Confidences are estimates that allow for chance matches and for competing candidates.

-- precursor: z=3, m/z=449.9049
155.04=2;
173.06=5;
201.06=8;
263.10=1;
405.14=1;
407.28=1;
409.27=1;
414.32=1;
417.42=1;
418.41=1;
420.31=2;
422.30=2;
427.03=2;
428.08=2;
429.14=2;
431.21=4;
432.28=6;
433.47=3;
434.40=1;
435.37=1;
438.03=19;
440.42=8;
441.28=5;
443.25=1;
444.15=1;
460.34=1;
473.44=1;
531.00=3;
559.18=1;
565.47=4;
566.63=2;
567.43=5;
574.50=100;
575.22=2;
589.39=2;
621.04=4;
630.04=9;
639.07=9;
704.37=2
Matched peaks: 574.50 -> y10++ | 639.07 -> y11++ +E | 201.06 -> b2 +AE | 565.47 -> y10-H2O++ | 630.04 -> y11-H2O++ | 173.06 -> a2
Suggested sequence: AESDKIDESLLK (confident)
Modifications: none | Mass error: -0.0 ppm | Backbone bonds with an ion: 2 of 11 | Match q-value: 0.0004 | Precursor neutral mass: 1346.693 Da | Order not shown by the fragments: S3-K12

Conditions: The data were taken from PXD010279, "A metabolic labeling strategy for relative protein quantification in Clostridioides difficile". The sample was taken from Clostridioides difficile 630. Conditions of this sample: strain: 630Δerm; material: cells; extract: cytosolic protein fraction; medium: brain heart infusion (BHI) complex medium; time: early stationary phase; internal standard: 15N-labelled cells grown on 15N-CDCM. Cleaved with trypsin. MS/MS on LTQ Orbitrap Velos, fragmentation by CID. Expect fragment mass errors of up to 0.5 m/z.